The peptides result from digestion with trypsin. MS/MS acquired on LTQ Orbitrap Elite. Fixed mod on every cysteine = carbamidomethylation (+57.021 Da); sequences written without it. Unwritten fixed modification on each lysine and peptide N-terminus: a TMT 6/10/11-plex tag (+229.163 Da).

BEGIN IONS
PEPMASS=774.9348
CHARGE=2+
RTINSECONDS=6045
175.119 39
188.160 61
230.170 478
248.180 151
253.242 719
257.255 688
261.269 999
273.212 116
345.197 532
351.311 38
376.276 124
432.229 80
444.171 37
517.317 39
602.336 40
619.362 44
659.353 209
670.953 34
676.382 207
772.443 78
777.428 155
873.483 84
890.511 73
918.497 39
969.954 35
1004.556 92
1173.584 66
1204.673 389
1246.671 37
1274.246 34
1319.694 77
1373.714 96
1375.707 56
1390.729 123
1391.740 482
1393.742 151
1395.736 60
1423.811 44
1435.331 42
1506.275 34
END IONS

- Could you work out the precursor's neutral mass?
  Neutral mass = 2 × (m/z − 1.00728) = 1547.855 Da.

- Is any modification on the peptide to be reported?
  Yes, this peptide carries deamidation on N1.

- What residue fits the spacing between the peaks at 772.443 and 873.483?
  The spacing comes out at 101.040. That corresponds to threonine (T), residue mass 101.048.

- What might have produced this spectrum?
  - N[+0.9840]SLNLTGNEK (99%)

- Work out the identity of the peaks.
  y1: 376.276
y3: 619.362
y4: 676.382
y5: 777.428
y6: 890.511
y7: 1004.556
y9: 1204.673
b1: 345.197
b2: 432.229
b4: 659.353
b5: 772.443
b6: 873.483
b9: 1173.584
y3-NH3: 602.336
a3: 517.317
tag ion: 230.170

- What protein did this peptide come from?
  Rootletin (MGAL_10B030738, A0A8B6DTX0), residues 635 to 644.

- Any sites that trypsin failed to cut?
  No missed cleavages.

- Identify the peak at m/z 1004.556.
  m/z: 1004.556 | Ion: y7 | Description: the last 7 residues (NLTGNEK), charge 1+

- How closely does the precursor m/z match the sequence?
  The theoretical value, m/z 774.9353, yields a relative error of -0.7 ppm.